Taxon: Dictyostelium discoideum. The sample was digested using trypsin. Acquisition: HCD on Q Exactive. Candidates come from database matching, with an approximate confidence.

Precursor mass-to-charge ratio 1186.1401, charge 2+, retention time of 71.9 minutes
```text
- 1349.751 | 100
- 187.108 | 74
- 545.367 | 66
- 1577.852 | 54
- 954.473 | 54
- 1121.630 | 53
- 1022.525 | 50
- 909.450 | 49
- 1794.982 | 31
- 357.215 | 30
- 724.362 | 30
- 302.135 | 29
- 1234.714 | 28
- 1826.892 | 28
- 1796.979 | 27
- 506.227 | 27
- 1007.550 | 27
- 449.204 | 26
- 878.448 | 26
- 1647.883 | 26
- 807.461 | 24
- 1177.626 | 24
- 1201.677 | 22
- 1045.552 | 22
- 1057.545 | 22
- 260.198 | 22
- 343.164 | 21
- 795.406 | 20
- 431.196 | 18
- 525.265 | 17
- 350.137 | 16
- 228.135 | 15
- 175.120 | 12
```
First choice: VKEGYFANIDINSLFDK[+58.0055]VIK (0.70)
Assigned peaks: 228.135: NI internal; 260.198: y2; 302.135: DK[+58.0055] internal; 343.164: NID internal; 350.137: EGY internal; 357.215: b3; 449.204: FDK[+58.0055] internal; 545.367: y4; 724.362: b6; 795.406: b7; 807.461: y6; 909.450: b8; 1022.525: b9; 1121.630: y9; 1177.626: precursor-NH3++; 1234.714: y10; 1349.751: y11; 1647.883: y14; 1794.982: y15; 1826.892: b16